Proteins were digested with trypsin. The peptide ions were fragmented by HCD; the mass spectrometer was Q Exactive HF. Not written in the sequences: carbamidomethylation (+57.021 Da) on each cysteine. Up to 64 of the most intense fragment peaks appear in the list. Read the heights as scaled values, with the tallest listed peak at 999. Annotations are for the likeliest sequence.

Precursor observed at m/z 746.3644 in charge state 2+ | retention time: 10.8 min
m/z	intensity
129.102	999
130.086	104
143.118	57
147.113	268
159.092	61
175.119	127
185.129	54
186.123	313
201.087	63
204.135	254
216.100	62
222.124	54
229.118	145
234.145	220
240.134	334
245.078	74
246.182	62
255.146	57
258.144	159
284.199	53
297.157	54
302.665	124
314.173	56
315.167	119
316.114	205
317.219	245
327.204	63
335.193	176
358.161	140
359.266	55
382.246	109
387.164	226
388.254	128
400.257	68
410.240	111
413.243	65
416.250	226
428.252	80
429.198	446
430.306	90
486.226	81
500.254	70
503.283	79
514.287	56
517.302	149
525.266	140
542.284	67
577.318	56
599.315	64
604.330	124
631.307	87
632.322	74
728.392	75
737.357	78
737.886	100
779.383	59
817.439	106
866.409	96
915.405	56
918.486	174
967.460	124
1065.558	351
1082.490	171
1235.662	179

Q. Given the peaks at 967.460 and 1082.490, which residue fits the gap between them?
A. A residue mass of 115.027, that of aspartate (D), matches the observed gap of 115.030.

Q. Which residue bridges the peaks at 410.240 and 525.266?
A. Gap 115.026: aspartate (D), residue mass 115.027.

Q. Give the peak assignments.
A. 147.113 [y1 +K] | 234.145 [y2 +S] | 335.193 [y3 +T] | 577.318 [y5 +EL] | 779.383 [y7 +SD] | 866.409 [y8 +S] | 967.460 [y9 +T] | 1082.490 [y10 +D] | 410.240 [b4] | 525.266 [b5 +D] | 915.405 [b9] | 129.102 [y1-H2O] | 130.086 [y1-NH3] | 382.246 [a4] | 737.357 [precursor-H2O++]

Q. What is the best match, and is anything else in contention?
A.
#1 [Gln->pyro-Glu]-QIGKDTSSDELTSK	confident, 99%
Further peaks fit a co-eluting peptide: EKGIFTNVTSPTAK/2 at m/z 746.91, with 258.144 [b2] | 315.167 [b3] | 416.250 [y4] | 428.252 [b4] | 503.283 [y5] | 604.330 [y6] | 817.439 [y8] | 918.486 [y9] | 1065.558 [y10] | 1235.662 [y12]